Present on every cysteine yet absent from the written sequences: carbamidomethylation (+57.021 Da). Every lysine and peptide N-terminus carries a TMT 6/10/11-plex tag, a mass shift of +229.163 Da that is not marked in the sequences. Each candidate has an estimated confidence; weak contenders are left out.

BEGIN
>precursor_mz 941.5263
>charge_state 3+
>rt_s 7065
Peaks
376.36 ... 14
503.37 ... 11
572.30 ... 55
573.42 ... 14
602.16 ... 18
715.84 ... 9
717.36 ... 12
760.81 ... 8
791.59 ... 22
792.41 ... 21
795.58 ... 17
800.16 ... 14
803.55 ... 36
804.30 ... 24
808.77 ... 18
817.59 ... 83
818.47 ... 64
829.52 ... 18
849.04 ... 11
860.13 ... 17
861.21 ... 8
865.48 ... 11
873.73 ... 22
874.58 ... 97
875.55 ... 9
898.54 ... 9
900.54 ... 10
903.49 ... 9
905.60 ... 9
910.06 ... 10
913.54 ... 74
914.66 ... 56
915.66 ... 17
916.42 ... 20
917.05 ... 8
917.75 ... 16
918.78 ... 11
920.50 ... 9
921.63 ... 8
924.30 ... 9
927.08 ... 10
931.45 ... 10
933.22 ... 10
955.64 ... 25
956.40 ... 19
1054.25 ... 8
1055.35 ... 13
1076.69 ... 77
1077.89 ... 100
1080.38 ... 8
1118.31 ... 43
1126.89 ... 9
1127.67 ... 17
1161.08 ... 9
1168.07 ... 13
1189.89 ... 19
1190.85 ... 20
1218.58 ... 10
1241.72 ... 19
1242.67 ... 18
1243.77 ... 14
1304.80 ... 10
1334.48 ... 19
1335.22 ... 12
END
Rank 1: CIVLNSPNNPTGHIYPVEVLK
Estimated confidence: very high, 99%
Also possible: none close
Modified residues: only the fixed ones | Molecular formula: C122[13C]8H210N30[15N]2O35S | Precursor error: +0.2 ppm | Share of listed intensity explained: 35% | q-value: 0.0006 | Precursor neutral mass: 2821.557 Da | Order not shown by the fragments: C1-I2, V3-N5, P10-H13, P16-V17, V19-L20
Fragment annotation: {"376.36": "y1", "503.37": "b2", "717.36": "y4", "791.59": "y12^2+", "817.59": "b13^2+", "829.52": "b5", "898.54": "b6-H2O", "905.60": "y14^2+", "913.54": "y6", "916.42": "b6", "955.64": "b15^2+", "1076.69": "y7", "1118.31": "b18^2+", "1127.67": "b8", "1161.08": "y19^2+", "1189.89": "y8", "1241.72": "b9", "1242.67": "b9 isotope"}

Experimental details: Sampled organism(s): Paratrimastix pyriformis. The sample: material: cells; tmt channels: differential centrifugation subcellular fractions (LOPIT). The peptides result from digestion with trypsin. Instrument: Orbitrap Fusion; fragmentation: CID. Fragment m/z values are accurate only to about 0.5.